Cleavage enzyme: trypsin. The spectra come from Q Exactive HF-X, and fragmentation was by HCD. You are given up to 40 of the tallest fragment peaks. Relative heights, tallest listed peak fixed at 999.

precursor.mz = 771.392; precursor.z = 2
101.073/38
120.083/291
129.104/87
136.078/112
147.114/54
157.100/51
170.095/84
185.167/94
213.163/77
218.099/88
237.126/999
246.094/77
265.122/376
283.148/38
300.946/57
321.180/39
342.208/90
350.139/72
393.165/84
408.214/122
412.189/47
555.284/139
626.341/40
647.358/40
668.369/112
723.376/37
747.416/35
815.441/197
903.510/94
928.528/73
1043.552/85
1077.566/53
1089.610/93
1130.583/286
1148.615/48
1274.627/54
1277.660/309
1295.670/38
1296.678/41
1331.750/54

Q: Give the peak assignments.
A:
147.114,y1+ +K
321.180,y3+ +SS
408.214,y4+ +S
555.284,y5+ +F
668.369,y6+ +L
815.441,y7+ +F
928.528,y8+ +I
1043.552,y9+ +D
1130.583,y10+ +S
1277.660,y11+ +F
265.122,b2+ +TY
412.189,b3+ +F
129.104,y1-H2O+
237.126,a2+
350.139,FSD internal
120.083,imm. F
136.078,imm. Y

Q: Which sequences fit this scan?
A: TYFSDIFLFSSSK, 0.99